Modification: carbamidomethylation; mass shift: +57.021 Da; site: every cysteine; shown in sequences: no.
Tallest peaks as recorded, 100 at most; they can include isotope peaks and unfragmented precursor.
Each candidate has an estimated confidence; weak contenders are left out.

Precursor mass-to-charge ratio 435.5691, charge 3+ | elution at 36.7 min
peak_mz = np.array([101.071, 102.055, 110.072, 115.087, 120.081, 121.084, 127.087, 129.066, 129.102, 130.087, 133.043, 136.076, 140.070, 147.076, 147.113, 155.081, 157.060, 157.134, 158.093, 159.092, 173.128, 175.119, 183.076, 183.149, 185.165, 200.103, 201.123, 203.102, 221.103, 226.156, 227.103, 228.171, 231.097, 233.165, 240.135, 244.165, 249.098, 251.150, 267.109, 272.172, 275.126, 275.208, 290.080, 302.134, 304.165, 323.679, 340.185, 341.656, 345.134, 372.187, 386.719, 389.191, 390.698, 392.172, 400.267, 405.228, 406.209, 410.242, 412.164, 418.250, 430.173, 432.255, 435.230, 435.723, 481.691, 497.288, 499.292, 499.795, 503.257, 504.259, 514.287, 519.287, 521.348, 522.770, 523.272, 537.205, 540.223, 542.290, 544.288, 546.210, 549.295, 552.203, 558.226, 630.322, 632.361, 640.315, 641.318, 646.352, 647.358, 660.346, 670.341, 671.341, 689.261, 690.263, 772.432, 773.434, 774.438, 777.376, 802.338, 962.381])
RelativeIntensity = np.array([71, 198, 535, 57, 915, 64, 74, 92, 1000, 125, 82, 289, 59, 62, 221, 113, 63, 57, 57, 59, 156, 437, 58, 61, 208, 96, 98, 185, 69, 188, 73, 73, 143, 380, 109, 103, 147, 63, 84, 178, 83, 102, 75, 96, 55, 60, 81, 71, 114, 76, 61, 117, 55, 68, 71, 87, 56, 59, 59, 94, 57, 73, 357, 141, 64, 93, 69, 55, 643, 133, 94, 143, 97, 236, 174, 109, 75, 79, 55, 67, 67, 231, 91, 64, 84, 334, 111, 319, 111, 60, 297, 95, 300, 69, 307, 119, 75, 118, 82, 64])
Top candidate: FLGPIHHPSSGR
Conf.: 0.90
Error: +5.3 ppm
Share of listed intensity explained: 30%
Bonds covered: 6 of 11
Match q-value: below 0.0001
From protein: RRM domain-containing protein (DPMN_082958, A0A9D4BJC0)
Observed mass: 1303.685 Da
Stretches of unproven order: F1-L2, G3-I5, S9-G11
Labelled peaks:
H immonium: 110.072
F immonium: 120.081
F immonium isotope: 121.084
y1-NH3: 158.093
y1: 175.119
a2: 233.165
y7++: 389.191
internal-GPIH: 405.228
y4: 406.209
y5: 503.257
y5 isotope: 504.259
y10++: 522.770
y10++ isotope: 523.272
y6: 640.315
y6 isotope: 641.318
y7: 777.376
Apparently also in the isolation window: IVECIHCGCR [z=3] - y3 392.172, y4 552.203, y5 689.261, y7 962.381

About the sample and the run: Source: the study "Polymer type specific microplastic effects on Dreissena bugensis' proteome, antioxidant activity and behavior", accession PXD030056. The sample analysed here came from Dreissena rostriformis bugensis. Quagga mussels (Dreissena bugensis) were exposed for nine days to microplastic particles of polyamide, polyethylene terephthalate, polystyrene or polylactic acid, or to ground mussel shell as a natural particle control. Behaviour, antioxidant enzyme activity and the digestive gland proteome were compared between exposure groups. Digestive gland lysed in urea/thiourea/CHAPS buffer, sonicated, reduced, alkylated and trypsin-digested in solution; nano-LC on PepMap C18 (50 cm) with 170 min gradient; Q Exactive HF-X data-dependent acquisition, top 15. Sample details: material: digestive gland. Protease used: trypsin. The experiment used Q Exactive HF-X as its mass spectrometer.